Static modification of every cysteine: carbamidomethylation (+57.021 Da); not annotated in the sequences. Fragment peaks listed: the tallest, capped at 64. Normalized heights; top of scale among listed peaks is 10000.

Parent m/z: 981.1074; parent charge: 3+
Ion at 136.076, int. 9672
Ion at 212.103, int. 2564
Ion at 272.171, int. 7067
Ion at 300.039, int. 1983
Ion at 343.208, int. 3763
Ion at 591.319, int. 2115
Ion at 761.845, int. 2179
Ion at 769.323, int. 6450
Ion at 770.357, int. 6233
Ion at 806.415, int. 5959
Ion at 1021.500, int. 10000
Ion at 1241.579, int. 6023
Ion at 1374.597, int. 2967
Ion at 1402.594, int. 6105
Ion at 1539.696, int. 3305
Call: GGYDGYRPSFSNTPNSGYSQSQFTAPR - fairly high, 90%
Elemental formula: C128H181N37O44; Theoretical neutral mass: 2940.3063 Da; Precursor error: -2.0 ppm; Matched intensity: 97%; Bonds covered: 8 of 26; Organism: Mus musculus; Order not fixed by the main ion series: G1-R7, P8-T13, P14-S16, G17-Y18, S19-Q20, S21-Q22, F23-T24, P26-R27
Identified fragments:
Ion at 136.076, int. 9672 (Imm-Y)
Ion at 212.103, int. 2564 (internal PN)
Ion at 272.171, int. 7067 (y2)
Ion at 300.039, int. 1983 (unknown)
Ion at 343.208, int. 3763 (y3)
Ion at 591.319, int. 2115 (y5)
Ion at 761.845, int. 2179 (y14-NH3++)
Ion at 769.323, int. 6450 (b7)
Ion at 770.357, int. 6233 (y14++)
Ion at 806.415, int. 5959 (y7)
Ion at 1021.500, int. 10000 (y9)
Ion at 1241.579, int. 6023 (y11)
Ion at 1374.597, int. 2967 (a13)
Ion at 1402.594, int. 6105 (b13)
Ion at 1539.696, int. 3305 (y14)

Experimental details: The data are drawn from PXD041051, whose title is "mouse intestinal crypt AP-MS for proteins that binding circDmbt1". Sample source (organism): Mus musculus. The sample: material: intestinal crypt protein extract; treatment: control RNA probe pull-down; extract: biotin RNA probe pull-down eluate. The peptides result from digestion with trypsin. The fragmentation method was HCD, and the measurements were made on Q Exactive.